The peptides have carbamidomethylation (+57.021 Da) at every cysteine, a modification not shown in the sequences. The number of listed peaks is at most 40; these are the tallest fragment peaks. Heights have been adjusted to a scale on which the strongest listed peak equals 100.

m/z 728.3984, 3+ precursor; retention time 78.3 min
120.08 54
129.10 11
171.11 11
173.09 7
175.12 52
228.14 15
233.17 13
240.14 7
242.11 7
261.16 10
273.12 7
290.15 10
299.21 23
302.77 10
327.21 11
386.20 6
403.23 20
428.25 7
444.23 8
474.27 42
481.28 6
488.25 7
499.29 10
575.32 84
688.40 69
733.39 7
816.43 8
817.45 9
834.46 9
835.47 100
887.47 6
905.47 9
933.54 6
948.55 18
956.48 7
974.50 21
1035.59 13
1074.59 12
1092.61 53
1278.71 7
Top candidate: LGGVTASFTASVGSLFLTAIDR
P(correct): 99%
Other possibilities: none
PTMs: none
Mass error: +4.6 ppm
Backbone bonds with an ion: 17 of 21
Marked peaks: 835.47 = y7 | 575.32 = y5 | 688.40 = y6 | 120.08 = imm(F) | 1092.61 = y10 | 175.12 = y1 | 474.27 = y4 | 299.21 = a4 | 974.50 = b11-H2O | 403.23 = y3 | 948.55 = y8 | 228.14 = b3 | 233.17 = internal LF-CO | 1035.59 = y9 | 1074.59 = y10-H2O | 327.21 = b4 | 171.11 = b2 | 261.16 = internal LF | 290.15 = y2 | 499.29 = b6 | 905.47 = b10 | 816.43 = b9-H2O | 733.39 = b8 | 273.12 = y2-NH3 | 173.09 = internal TA | 1278.71 = y12 | 428.25 = b5 | 386.20 = y3-NH3 | 481.28 = b6-H2O | 887.47 = b10-H2O

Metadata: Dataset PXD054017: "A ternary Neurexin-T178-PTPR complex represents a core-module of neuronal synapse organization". The study's record names Mus musculus and Rattus norvegicus. Enzyme: trypsin. The fragmentation method was HCD.